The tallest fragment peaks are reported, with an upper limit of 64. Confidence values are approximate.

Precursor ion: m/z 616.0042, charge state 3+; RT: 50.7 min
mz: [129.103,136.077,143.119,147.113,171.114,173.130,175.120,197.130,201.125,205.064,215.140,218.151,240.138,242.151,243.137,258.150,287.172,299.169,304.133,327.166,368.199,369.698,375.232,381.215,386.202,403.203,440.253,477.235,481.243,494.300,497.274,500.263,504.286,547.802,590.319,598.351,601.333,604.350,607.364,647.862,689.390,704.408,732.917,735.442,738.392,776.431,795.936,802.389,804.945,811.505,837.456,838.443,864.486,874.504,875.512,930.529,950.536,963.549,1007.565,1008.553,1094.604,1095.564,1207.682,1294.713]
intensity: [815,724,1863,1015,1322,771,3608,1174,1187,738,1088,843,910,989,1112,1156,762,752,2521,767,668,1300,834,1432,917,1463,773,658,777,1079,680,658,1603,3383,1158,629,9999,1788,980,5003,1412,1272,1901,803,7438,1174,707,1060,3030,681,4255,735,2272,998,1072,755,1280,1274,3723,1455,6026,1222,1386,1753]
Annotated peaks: y1 (147.113); y2 (218.151); y3 (381.215); y4 (494.300); y6 (735.442); y7 (864.486); y8 (963.549); b2 (205.064); b3 (304.133); b4 (403.203); y1-H2O (129.103); y2-NH3 (201.125); imm. Y (136.077)
Best hit: M(ox)GVVPPGTQVEQLLYAK
Conf.: 90%
PTMs: oxidation on M1
Molecular formula: C83H136N20O25S
Monoisotopic mass: 1844.9706 Da
Precursor error: +10.9 ppm
Share of listed intensity explained: 15%
Bond coverage: 10 of 16
Measured neutral mass: 1844.991 Da

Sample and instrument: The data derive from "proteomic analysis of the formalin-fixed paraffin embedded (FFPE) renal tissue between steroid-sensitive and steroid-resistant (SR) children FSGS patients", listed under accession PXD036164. The sample is from Homo sapiens. FFPE sections deparaffinized (xylene, ethanol series), lysed/reduced/alkylated at 99°C, trypsin digested, C18 desalted; EASY-nLC 1200 C18 75 min gradient on Q Exactive HF-X, DDA, HCD. Sample details: material: kidney biopsy, formalin-fixed paraffin-embedded; clinical group: focal segmental glomerulosclerosis (children). Digestion was done with trypsin. The peptide ions were fragmented by HCD.